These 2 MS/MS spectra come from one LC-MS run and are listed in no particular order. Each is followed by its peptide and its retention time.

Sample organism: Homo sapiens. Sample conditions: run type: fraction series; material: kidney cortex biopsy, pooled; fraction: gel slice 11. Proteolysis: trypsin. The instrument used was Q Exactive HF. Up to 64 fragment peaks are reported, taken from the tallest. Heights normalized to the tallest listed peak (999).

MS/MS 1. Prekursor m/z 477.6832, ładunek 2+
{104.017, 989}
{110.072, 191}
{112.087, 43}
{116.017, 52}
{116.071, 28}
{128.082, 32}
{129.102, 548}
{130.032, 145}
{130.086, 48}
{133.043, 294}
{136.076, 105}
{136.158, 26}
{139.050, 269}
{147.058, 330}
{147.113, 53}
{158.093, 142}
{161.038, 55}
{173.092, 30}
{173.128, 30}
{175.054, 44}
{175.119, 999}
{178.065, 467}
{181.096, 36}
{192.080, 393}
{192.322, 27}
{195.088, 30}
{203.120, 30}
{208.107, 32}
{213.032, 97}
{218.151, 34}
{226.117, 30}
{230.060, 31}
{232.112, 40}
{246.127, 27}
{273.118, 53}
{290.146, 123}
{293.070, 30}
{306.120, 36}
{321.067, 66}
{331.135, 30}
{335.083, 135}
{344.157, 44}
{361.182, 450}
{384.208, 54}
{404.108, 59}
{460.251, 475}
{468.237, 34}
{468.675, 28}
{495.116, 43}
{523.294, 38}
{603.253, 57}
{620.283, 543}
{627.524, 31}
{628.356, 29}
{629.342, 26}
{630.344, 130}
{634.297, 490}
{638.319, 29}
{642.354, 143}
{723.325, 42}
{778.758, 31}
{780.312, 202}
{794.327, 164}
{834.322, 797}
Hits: {"C[+57.0215]C[+71.0371]C[+57.0215]VADR": "90%"}
Fragment ions:
- Imm-R-NH3, 112.087
- a1, 133.043
- y1-NH3, 158.093
- y1, 175.119
- y2-NH3, 273.118
- y2, 290.146
- b2, 335.083
- y3-NH3, 344.157
- y3, 361.182
- y4, 460.251
- parent-H2O++, 468.675
- b3, 495.116
- y5-NH3, 603.253
- y5, 620.283
- y6, 794.327
RT (min): 21.3

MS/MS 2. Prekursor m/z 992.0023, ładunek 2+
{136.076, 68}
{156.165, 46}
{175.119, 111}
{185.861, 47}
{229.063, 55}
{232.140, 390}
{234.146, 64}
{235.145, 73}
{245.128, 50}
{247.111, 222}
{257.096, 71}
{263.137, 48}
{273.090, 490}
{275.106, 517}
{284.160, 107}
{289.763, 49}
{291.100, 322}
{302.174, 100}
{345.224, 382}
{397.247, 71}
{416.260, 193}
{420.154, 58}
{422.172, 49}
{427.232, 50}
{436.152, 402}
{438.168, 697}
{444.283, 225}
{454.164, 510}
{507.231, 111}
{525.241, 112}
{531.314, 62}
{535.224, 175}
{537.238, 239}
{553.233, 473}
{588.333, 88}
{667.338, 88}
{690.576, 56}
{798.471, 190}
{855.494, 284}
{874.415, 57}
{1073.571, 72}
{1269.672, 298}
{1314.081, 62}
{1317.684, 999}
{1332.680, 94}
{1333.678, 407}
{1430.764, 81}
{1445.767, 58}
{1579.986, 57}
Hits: {"[+42.0106]-TM[+15.9949]YVIPFSMGPLGSPLSK": "90%"}
Fragment ions:
- Imm-Y, 136.076
- y2, 234.146
- internal YV-CO, 235.145
- internal PF, 245.128
- internal YV, 263.137
- b2-H2O, 273.090
- b2, 291.100
- b3-H2O, 436.152
- y4, 444.283
- b3, 454.164
- a4, 525.241
- y5, 531.314
- b4-H2O, 535.224
- b4, 553.233
- y6, 588.333
- y8, 798.471
- y9, 855.494
- y11, 1073.571
- y13, 1317.684
- y14, 1430.764
RT (min): 78.8